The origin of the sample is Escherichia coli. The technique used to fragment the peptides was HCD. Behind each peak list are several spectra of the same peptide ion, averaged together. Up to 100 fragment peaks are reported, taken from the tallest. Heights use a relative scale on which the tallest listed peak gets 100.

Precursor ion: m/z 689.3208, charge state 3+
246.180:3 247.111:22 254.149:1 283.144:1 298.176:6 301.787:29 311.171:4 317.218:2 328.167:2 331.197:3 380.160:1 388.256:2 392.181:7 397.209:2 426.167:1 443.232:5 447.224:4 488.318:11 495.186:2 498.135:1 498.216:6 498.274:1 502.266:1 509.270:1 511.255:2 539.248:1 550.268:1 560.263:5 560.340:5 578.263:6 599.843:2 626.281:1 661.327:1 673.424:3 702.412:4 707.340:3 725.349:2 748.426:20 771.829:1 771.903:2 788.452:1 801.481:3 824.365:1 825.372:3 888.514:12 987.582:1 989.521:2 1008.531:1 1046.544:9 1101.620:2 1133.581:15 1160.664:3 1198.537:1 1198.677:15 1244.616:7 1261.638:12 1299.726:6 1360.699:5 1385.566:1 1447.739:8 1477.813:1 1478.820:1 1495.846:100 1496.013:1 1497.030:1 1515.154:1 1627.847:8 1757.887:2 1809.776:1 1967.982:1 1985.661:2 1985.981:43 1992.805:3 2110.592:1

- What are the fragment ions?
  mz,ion
1133.581,y12
1261.638,y13
1046.544,y11
1244.616,y13-NH3
392.181,b3
1360.699,y14
560.340,y6
443.232,y9-NH3²⁺
707.340,b6-H3PO4
673.424,y7
246.180,y2
511.255,a4
317.218,y3
388.256,y4
989.521,y10
539.248,b4
788.452,y8

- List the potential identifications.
  LDYFS[+79.9663]VQSGSNDIATAAVK (probable) or LDYFSVQS[+79.9663]GSNDIATAAVK (outside chance)

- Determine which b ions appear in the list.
  b3 and b4.

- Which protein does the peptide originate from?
  2-isopropylmalate synthase (leuA, P09151), residues 393 to 411.

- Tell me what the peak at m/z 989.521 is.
  mz=989.521; ion=y10; description=the last 10 residues (SNDIATAAVK), charge 1+